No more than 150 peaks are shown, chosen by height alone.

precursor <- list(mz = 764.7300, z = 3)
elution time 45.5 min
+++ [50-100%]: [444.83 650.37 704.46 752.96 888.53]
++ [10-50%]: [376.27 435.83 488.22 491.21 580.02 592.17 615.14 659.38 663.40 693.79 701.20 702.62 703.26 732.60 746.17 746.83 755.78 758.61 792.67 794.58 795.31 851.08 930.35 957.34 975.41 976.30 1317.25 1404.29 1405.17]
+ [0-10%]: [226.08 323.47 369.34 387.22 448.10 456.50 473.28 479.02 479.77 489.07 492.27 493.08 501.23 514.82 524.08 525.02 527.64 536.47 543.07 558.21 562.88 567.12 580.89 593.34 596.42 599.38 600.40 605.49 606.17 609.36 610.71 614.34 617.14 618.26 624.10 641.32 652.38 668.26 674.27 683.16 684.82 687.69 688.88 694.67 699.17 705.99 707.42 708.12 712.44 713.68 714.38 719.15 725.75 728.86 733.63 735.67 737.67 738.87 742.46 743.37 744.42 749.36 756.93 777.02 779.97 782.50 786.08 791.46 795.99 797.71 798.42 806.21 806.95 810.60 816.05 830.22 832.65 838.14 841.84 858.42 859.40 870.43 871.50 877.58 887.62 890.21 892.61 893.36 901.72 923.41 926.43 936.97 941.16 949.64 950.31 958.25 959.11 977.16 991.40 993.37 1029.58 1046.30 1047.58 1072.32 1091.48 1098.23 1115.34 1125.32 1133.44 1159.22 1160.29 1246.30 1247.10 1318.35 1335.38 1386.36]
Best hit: [+229.1629]-TNATSPGVN[+0.9840]SSASPQATDK[+229.1629]
Probability correct: 0.80
Other candidates: [+229.1629]-TN[+0.9840]ATSPGVNSSASPQATDK[+229.1629], 0.15
Source protein: SLIT-ROBO Rho GTPase-activating protein 2 (Srgap2, Q91Z67); Protein positions: 1049-1067; Protein's organism: Mus musculus
Annotation, assuming the first:
y1	376.27
y6++	444.83
a3 or y7++	488.22
y2	491.21
y2 13C	492.27
b10++	580.02
y3	592.17
y3 13C	593.34
b4	617.14
b12-H2O++	650.37
b12++ or y11-H2O++	659.38
y4	663.40
b13-H2O++	693.79
b13++	702.62
b5	704.46
y13++	746.83
p-H2O+++	758.61
y5	791.46
y14++	795.31
b16++	851.08
b7	858.42
b7 13C	859.40
y6-H2O	870.43
y6-H2O 13C	871.50
y6	888.53
b17++	901.72
b8	957.34
b8 13C	958.25
y7	975.41
y7 13C	976.30
y9	1133.44

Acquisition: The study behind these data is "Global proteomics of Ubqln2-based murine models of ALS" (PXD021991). The study covers Homo sapiens and Mus musculus. Experimental condition: material: hippocampus; tmt channels: Ubqln2 knockout and wild type littermates mixed; method: TMT10-plex SPS-MS3, Orbitrap Fusion; fraction: 9. Protein digestion was performed with trypsin. The peptide ions were fragmented by CID. Fragment m/z values are accurate only to about 0.5.